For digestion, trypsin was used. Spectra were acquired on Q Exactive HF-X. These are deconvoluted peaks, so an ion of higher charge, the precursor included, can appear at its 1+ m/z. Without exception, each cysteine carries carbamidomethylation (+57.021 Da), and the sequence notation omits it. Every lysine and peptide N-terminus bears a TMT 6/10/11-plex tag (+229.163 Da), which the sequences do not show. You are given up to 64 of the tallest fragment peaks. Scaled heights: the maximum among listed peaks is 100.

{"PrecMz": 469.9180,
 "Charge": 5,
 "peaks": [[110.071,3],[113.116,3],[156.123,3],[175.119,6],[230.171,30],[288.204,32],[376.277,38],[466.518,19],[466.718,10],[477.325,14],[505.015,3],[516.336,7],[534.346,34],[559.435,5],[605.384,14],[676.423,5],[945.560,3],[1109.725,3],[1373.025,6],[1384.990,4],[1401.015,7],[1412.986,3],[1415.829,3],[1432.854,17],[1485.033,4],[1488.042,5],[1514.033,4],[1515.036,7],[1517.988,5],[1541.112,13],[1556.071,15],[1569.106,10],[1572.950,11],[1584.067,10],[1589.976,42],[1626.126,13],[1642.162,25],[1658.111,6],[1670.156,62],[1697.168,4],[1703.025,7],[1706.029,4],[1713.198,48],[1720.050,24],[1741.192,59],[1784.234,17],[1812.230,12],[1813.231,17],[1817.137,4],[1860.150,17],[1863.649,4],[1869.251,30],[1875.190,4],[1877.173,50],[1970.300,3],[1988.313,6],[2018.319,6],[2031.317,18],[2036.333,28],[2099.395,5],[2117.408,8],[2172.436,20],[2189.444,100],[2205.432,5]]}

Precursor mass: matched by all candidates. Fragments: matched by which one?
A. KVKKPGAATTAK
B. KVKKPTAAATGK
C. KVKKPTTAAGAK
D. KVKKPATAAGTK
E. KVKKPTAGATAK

D; KVKKPATAAGTK.

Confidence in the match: 0.99
Fragment assignments: 230.171 -> intact tag; 376.277 -> y1+; 466.518 -> precursor-NH3^5; 466.718 -> precursor-NH3^5 13C; 477.325 -> y2+; 516.336 -> y3-H2O+; 534.346 -> y3+; 559.435 -> a1+; 605.384 -> y4+; 676.423 -> y5+; 945.560 -> y8+; 1373.025 -> a4+; 1401.015 -> b4+; 1541.112 -> a6+; 1569.106 -> b6+; 1642.162 -> a7+; 1670.156 -> b7+; 1713.198 -> a8+; 1741.192 -> b8+; 1784.234 -> a9+; 1812.230 -> b9+; 1813.231 -> b9+ 13C; 1869.251 -> b10+; 1970.300 -> b11+